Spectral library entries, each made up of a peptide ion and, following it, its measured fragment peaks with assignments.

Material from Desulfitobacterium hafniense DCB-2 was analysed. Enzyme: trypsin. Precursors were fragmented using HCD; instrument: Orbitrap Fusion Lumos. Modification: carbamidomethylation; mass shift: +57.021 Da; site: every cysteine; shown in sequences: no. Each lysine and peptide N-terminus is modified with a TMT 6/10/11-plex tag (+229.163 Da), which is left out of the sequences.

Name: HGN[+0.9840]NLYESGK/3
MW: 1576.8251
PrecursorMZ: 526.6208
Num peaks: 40
110.0723 12 imm(H)
136.0770 74 imm(Y)
158.0939 8
175.0882 8
175.1205 48
178.2530 9
230.1722 46 intact tag
270.1451 8 b3++
310.1173 7
313.1696 12
318.6538 20 b4-NH3++
327.1671 63 b4++
367.2326 14 b1
369.7121 9
376.2794 17 y1
383.7094 12 b5++
424.2546 11 b2
432.2484 8
433.3013 40 y2
496.7672 7
517.2728 24
517.7728 63
520.3342 78 y3
539.2825 34 b3
560.3080 10
625.3305 7 a4
630.3621 14
631.3668 16 y4-H2O
649.3776 60 y4
653.3261 100 b4
738.4160 21 a5
743.4474 17
766.4108 36 b5
812.4418 17 y5
860.4229 8
877.4108 10
878.4155 18
894.3999 16
895.4008 17
897.4100 14
Estimated confidence: 0.98

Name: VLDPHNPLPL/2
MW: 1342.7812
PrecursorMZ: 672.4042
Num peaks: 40
110.0722 17 imm(H)
166.0625 3
178.2482 3
178.2547 9
183.1507 4
207.1258 5 int PH-CO
212.1049 2 int NP
229.1565 26 y2
230.1720 11 intact tag
235.1209 28 int PH
252.1111 4 int HN
262.0957 2
301.2462 7 a1
308.1630 2
321.1690 2
325.1896 3 int NPL
329.2415 10 b1
331.1541 3
349.1646 19 int PHN
377.1599 4
382.2401 13
387.2322 3 b5-H2O++
396.2377 14 b5++
442.3262 7 b2
446.2180 5 int PHNP
453.2596 15 b6++
459.3518 2
473.2172 2
485.3690 3
501.7857 3 b7++
531.3077 5
556.3510 2
557.3541 100 b3
559.3026 3 int PHNPL
566.4270 2
654.4070 21 b4
763.4697 3 a5
791.4672 5 b5
877.5168 2 a6
905.5094 5 b6
Estimated confidence: 0.99